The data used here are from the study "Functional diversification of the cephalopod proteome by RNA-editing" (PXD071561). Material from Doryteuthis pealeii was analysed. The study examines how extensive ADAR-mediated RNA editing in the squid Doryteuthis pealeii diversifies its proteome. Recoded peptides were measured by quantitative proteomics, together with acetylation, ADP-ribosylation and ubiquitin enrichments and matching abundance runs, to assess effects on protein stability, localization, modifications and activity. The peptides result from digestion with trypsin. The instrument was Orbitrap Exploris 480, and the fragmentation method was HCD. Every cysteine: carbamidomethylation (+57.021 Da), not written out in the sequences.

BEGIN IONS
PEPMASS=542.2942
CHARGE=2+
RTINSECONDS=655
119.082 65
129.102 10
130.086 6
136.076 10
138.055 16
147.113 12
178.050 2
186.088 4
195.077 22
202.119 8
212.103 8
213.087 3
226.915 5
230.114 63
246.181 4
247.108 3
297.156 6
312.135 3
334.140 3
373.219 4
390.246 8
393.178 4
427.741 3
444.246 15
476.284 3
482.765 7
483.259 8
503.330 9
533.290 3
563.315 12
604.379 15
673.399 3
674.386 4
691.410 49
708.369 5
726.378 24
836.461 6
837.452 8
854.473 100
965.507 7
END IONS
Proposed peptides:
1. TQYSTISRK [near certain]
Modifications: none | Formula: C46H78N14O16 | Mass error: +1.7 ppm | Intensity explained: 65% | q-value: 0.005 | Protein: Syntaxin (O46345) | Location: 121-129 | Order not fixed by the main ion series: T1-Q2, S7-R8
Marked peaks:
854.473,y7+
230.114,b2+
691.410,y6+
604.379,y5+
147.113,y1+
129.102,y1-H2O+
136.076,imm Y
503.330,y4+
390.246,y3+
483.259,y8-NH3++
837.452,y7-NH3+
202.119,a2+
212.103,b2-H2O+
965.507,y8-NH3+
482.765,y8-H2O++
836.461,y7-H2O+
130.086,y1-NH3+
393.178,b3+
674.386,y6-NH3+
373.219,y3-NH3+
213.087,b2-NH3+
427.741,y7++
673.399,y6-H2O+
533.290,precursor-H2O++